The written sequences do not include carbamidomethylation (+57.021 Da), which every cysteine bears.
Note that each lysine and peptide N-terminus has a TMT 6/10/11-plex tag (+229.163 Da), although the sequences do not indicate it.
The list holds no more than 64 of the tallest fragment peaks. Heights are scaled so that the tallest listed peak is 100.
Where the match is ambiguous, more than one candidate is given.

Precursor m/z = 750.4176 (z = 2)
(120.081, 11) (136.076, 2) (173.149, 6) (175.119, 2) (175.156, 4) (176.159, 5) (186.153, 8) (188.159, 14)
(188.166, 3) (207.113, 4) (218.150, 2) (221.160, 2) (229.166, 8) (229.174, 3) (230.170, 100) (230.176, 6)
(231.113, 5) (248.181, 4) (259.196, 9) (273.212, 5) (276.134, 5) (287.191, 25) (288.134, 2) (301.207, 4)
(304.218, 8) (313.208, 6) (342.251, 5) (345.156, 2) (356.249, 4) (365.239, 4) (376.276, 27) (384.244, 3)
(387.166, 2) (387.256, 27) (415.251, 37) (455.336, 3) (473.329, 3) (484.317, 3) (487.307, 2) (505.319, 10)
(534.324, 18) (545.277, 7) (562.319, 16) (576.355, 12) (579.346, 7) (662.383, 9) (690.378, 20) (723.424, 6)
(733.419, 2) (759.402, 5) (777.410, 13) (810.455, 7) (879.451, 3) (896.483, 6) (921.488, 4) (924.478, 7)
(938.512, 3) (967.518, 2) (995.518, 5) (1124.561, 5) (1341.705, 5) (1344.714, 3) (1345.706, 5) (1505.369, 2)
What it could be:
1. GQFQSFAEK 99%
Mods: only the fixed ones
Molecular formula: C63[13C]8H108N14[15N]2O19
Calculated monoisotopic mass: 1498.8186 Da
Mass error: +1.4 ppm
Explained intensity: 70%
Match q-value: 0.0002
Source protein: Solute carrier family 35 member G2 (Slc35g2, Q5M7A3)
Protein positions: 88-96
Observed mass: 1498.821 Da
Stretches of unproven order: none
Ion assignments:
- 230.170: intact tag
- 415.251: b2+
- 376.276: y1+
- 387.256: a2+
- 287.191: b1+
- 690.378: b4+
- 534.324: a3+
- 562.319: b3+
- 777.410: b5+
- 576.355: y3+
- 120.081: imm. F
- 505.319: y2+
- 662.383: a4+
- 259.196: a1+
- 924.478: b6+
- 810.455: y5+
- 723.424: y4+
- 896.483: a6+
- 995.518: b7+
- 276.134: internal-QF
- 1124.561: b8+
- 759.402: b5-H2O+
- 921.488: y6-NH3+
- 938.512: y6+
- 967.518: a7+
- 487.307: y2-H2O+

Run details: The sample was obtained from Rattus norvegicus. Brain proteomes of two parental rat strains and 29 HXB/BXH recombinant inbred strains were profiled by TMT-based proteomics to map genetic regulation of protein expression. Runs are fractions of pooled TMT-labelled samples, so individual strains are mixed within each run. Sample details: material: whole brain. Digestion was done with trypsin. Spectra were recorded on Orbitrap Fusion using HCD fragmentation.